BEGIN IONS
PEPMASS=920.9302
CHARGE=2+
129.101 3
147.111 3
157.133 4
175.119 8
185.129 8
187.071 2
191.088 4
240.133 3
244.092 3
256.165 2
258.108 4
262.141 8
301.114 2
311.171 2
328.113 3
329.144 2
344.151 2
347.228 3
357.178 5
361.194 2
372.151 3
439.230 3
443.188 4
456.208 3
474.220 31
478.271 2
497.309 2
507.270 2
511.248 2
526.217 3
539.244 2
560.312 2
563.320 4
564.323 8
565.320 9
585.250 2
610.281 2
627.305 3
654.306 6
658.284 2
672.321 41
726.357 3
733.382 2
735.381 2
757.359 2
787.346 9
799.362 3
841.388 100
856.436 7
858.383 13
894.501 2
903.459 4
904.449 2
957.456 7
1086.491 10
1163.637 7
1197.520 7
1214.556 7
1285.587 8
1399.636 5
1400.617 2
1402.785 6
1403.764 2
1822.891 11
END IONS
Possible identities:
1. LAAGENAQEVADPTPDDK: 0.99
Modifications: none; Molecular formula: C76H121N21O32; Theoretical neutral mass: 1839.8487 Da; Matched intensity: 49%; Cleavages seen: 13 of 17; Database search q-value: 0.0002; Source protein: type I site-specific deoxyribonuclease (SRIMR7_20905, A0ABY3Z3S4); Observed mass: 1839.846 Da; Order taken from the database: L1-A2, G4-E5, P13-T14, P15-D16
Annotated peaks: 129.101: y1-H2O, 147.111: y1, 157.133: a2, 185.129: b2, 187.071: internal GE, 244.092: internal EN, 256.165: b3, 258.108: internal QE, 262.141: y2, 301.114: internal GEN, 328.113: internal PDD, 329.144: internal AQE, 357.178: internal QEV, 372.151: internal AGEN, 443.188: internal ENAQ, 456.208: y4-H2O, 474.220: y4, 526.217: internal PTPDD, 539.244: b6-NH3, 610.281: b7-NH3, 627.305: b7, 654.306: y6-H2O, 672.321: y6, 787.346: y7, 858.383: y8, 957.456: y9, 1086.491: y10, 1197.520: y11-NH3, 1214.556: y11, 1285.587: y12, 1399.636: y13

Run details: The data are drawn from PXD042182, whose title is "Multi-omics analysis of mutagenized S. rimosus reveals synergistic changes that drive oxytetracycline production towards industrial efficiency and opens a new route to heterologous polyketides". Organism(s): Streptomyces rimosus subsp. rimosus. Sample details: material: cells. Digested with trypsin. Data were collected on Q Exactive HF. The peak lists were processed by MaxQuant, which moves fragments of known charge to their 1+ m/z.